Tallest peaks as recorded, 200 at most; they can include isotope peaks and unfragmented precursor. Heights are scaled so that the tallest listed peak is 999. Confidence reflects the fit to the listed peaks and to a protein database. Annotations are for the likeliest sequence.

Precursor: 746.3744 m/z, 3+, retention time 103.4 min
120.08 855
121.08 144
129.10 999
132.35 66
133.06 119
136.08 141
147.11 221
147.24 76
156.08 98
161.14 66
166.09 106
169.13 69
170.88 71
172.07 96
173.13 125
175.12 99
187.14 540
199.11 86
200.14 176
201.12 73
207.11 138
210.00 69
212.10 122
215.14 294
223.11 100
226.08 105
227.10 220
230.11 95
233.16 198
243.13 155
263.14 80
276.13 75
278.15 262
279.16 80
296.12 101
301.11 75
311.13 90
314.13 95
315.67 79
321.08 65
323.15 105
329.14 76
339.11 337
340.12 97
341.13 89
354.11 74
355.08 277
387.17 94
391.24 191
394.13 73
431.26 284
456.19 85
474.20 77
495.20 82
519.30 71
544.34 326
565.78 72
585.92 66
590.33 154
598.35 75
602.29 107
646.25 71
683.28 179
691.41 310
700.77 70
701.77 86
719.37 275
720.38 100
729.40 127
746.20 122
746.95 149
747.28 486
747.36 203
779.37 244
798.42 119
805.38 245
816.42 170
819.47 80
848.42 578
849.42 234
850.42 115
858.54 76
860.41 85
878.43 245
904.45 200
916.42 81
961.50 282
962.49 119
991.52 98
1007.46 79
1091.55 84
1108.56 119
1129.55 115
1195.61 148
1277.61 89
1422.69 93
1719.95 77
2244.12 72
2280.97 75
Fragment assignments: 120.08 [imm(F)], 121.08 [imm(F) iso1], 129.10 [y1-H2O+], 147.11 [y1+], 187.14 [a2+], 215.14 [b2+], 278.15 [y2+], 279.16 [y2+ iso1], 296.12 [internal SPE-H2O], 311.13 [internal EAQ-H2O], 314.13 [internal SPE], 329.14 [internal EAQ], 387.17 [internal PGTM], 391.24 [y3+], 474.20 [internal PGTMS], 519.30 [y4+], 590.33 [y5+], 598.35 [b6+], 719.37 [y6+], 720.38 [y6+ iso1], 729.40 [b7+], 798.42 [b8-H2O+], 816.42 [b8+], 848.42 [y7+], 849.42 [y7+ iso1], 850.42 [y7+ iso2], 961.50 [y8+], 1091.55 [y9-NH3+], 1108.56 [y9+], 1129.55 [b11+], 1195.61 [y10+]
Assignment: TLKPGTMSPESFLEEAQIMK
Estimated confidence: 99%
Mods: none | Theoretical neutral mass: 2236.1119 Da | Matched intensity: 44% | Bonds covered: 14 of 19 | Protein: Tyrosine-protein kinase Fyn (FYN, P06241) | Protein positions: 300-319 | Organism: Homo sapiens

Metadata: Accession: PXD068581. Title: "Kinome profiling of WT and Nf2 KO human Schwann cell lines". Origin (species): Homo sapiens. Sample conditions: strain: hTERT ipn02.3 2lambda Schwann cell line; material: cultured Schwann cells; genotype: NF2 knockout; clone: NF2 knockout clone 3; medium: DMEM with 10% fetal bovine serum; extract: multiplexed kinase inhibitor bead (MIB) enrichment. Peptides were generated by digestion with trypsin. MS2 spectra: HCD, acquired on Q Exactive HF.